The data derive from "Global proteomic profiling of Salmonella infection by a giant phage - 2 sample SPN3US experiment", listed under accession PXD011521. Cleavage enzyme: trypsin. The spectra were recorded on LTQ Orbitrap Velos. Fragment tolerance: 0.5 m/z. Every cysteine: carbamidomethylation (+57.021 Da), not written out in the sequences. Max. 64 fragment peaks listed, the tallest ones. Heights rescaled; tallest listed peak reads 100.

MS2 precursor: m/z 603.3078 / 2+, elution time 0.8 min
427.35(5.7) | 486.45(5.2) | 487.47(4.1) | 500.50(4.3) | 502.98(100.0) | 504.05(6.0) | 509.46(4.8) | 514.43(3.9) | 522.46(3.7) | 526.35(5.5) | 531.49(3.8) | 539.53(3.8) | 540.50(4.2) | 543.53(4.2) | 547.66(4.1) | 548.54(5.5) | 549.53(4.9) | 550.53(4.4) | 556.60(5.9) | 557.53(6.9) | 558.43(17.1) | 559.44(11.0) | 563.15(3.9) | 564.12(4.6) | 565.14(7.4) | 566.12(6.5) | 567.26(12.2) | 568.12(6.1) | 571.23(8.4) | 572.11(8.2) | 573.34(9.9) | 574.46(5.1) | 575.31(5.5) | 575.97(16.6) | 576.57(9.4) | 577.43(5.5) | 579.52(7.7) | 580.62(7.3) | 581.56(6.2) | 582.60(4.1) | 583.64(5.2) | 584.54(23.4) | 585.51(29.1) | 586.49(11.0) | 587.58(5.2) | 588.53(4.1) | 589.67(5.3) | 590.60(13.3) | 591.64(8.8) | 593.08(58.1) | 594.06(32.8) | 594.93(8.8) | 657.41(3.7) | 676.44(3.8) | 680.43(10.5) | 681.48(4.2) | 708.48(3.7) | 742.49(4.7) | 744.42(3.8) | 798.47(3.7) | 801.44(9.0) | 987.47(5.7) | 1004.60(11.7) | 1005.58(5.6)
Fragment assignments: 567.26 = y5 | 680.43 = y6 | 1004.60 = y10 | 502.98 = y10^2 | 526.35 = b6 | 708.48 = b8-H2O | 568.12 = y5+i | 681.48 = y6+i | 1005.58 = y10+i
Call: SNPGGIISM(+15.99)VSK
ID confidence: probable, 90%
Alternative assignments: none close
Modifications: oxidation on M9
Formula: C50H88N14O18S
Calculated monoisotopic mass: 1204.6122 Da
Precursor error: -9.2 ppm
Matched intensity: 25%
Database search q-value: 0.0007
Observed mass: 1204.601 Da
Residues whose order the peaks leave open: S1-N2, P3-I6, S8-K12